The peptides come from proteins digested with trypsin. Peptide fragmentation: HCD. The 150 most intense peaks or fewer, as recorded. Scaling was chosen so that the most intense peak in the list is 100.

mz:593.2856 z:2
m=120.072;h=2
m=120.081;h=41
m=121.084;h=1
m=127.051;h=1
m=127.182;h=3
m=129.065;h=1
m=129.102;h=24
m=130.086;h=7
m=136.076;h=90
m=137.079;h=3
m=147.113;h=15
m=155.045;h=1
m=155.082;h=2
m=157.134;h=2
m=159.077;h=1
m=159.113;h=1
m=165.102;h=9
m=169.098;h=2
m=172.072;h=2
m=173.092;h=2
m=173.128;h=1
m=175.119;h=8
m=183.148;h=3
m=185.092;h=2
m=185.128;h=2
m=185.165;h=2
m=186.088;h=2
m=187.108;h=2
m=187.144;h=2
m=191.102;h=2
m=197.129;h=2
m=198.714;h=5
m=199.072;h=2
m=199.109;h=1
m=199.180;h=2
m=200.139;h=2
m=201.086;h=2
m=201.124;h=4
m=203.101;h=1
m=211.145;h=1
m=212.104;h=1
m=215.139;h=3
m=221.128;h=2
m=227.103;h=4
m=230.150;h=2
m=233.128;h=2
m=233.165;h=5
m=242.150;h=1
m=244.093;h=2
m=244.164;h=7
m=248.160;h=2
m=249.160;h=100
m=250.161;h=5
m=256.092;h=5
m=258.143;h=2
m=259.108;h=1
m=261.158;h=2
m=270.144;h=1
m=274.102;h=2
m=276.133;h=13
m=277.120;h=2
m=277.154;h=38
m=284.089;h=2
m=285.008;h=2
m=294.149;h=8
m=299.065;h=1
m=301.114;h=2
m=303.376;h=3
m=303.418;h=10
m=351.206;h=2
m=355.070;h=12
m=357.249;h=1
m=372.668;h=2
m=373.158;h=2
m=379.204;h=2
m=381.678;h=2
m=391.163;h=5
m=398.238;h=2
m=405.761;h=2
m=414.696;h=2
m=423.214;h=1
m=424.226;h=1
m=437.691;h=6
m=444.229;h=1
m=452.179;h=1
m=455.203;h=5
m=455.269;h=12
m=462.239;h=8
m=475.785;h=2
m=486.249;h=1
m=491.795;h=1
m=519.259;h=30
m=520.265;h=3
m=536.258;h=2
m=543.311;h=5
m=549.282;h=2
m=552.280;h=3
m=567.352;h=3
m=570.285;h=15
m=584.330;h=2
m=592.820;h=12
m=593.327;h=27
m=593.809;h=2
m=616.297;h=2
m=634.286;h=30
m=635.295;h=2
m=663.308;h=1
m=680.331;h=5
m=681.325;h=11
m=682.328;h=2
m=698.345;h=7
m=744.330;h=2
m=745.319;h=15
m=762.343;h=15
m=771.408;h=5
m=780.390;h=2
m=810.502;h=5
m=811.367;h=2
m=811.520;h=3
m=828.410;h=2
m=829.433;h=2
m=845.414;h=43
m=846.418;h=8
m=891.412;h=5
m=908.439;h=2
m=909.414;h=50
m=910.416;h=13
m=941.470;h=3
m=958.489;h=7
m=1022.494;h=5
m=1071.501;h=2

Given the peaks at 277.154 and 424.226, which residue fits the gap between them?
Subtraction gives 147.072, which matches the residue mass of phenylalanine (F) (147.068).

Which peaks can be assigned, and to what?
147.113  y1 +K
294.149  y2 +M(+15.99)
462.239  y4 +PA
519.259  y5 +G
634.286  y6 +D
762.343  y7 +Q
381.678  y7^2+
909.414  y8 +F
1022.494  y9 +L
277.154  b2 +YL
424.226  b3 +F
552.280  b4 +Q
129.102  y1-H2O
130.086  y1-NH3
230.150  y2-CH4SO
277.120  y2-NH3
398.238  y4-CH4SO
444.229  y4-H2O
570.285  y6-CH4SO
698.345  y7-CH4SO
744.330  y7-H2O
745.319  y7-NH3
372.668  y7-H2O^2+
373.158  y7-NH3^2+
845.414  y8-CH4SO
249.160  a2
155.082  int(GP)
169.098  int(PA)
233.165  int(LF-CO)
244.093  int(QD)
261.158  int(LF)
276.133  int(FQ)
301.114  int(QDG)
391.163  int(FQD)
120.081  imm(F)
136.076  imm(Y)
121.084  imm(F) iso1
137.079  imm(Y) iso1
250.161  a2 iso1
520.265  y5 iso1
635.295  y6 iso1
846.418  y8-CH4SO iso1
910.416  y8 iso1

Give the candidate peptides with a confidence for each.
#1 YLFQDGPAM(+15.99)K, 0.99

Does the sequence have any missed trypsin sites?
None were missed.